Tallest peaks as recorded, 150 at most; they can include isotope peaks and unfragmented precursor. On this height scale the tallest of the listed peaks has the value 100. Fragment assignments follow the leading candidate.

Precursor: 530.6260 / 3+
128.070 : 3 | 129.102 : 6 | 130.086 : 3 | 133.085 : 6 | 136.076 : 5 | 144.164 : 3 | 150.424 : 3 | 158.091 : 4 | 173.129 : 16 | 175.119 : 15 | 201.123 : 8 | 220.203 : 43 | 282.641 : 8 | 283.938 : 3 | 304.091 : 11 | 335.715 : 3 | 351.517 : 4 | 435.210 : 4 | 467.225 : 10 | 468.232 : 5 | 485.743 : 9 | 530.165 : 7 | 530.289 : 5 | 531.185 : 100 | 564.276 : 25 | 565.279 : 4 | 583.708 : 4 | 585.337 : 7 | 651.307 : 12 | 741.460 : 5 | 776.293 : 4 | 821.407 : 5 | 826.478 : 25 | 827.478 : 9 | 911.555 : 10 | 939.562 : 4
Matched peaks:
175.119: y1
467.225: y3
564.276: y4
282.641: y4^2
651.307: y5
821.407: y7
201.123: b2
585.337: b5
826.478: b8
939.562: b9
158.091: y1-17
173.129: a2
136.076: Imm-Y
468.232: y3 13C
565.279: y4 13C
827.478: b8 13C
Hits:
* SLVREIAGLSPYER, very strong, 99%
Modifications: none | Formula: C70H116N20O22 | Calculated monoisotopic mass: 1588.8573 Da | Mass error: -0.7 ppm | Matched intensity: 41% | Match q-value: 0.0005 | Order not shown by the fragments: S1-L2, V3-E5, I6-A7, Y12-E13

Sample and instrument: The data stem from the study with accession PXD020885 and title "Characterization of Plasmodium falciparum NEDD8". Sample species: Saccharomyces cerevisiae. Experimental condition: strain: BY4741; material: anti-HA immunoprecipitate of cell lysate; genotype: wild type; treatment: anti-HA immunoprecipitation; medium: YPD; extract: in-gel tryptic digest. Peptides were generated by digestion with trypsin. Setup: Q Exactive HF, HCD.